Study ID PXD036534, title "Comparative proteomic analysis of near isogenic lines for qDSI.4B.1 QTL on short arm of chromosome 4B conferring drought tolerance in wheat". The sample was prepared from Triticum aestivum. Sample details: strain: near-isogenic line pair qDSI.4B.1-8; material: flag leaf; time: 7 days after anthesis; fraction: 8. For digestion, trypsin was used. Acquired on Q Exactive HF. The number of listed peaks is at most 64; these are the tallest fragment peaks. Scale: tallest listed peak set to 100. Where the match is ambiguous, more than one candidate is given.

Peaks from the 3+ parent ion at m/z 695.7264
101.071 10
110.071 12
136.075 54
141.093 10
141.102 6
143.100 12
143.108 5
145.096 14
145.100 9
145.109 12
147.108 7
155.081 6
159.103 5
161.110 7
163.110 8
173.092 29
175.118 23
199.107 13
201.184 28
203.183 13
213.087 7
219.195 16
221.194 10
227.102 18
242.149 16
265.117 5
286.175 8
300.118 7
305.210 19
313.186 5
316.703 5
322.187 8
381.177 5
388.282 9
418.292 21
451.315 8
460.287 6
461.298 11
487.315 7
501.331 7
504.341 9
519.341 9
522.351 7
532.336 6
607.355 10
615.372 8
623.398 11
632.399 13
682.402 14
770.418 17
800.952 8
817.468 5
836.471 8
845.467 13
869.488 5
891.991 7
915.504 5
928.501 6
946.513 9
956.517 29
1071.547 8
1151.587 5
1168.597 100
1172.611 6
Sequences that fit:
1. TAIQAK[iTRAQ8plex]PDSVYFVVSR, high, 99%
PTMs: an iTRAQ 8-plex tag on K6
Elemental formula: C88[13C]7H153N24[15N]O27
Calculated mass: 2084.1573 Da
Error: +0.0 ppm
Share of listed intensity explained: 52%
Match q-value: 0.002
Precursor neutral mass: 2084.157 Da
Fragment annotation: y1 at 175.118, y4 at 460.287, y5 at 607.355, y6 at 770.418, y7 at 869.488, y8 at 956.517, y9 at 1071.547, y10 at 1168.597, y11(2+) at 800.952, y12(2+) at 836.471, b2 at 173.092, b3 at 286.175, y13-NH3(2+) at 891.991, b2-H2O at 155.081, a2 at 145.096, internal PD at 213.087, internal IQ at 242.149, internal PDS at 300.118, internal AIQ at 313.186, internal AK[iTRAQ8plex] at 504.341, internal QAK[iTRAQ8plex] at 632.399, imm(Q) at 101.071, imm(Y) at 136.075, tag ion at 305.210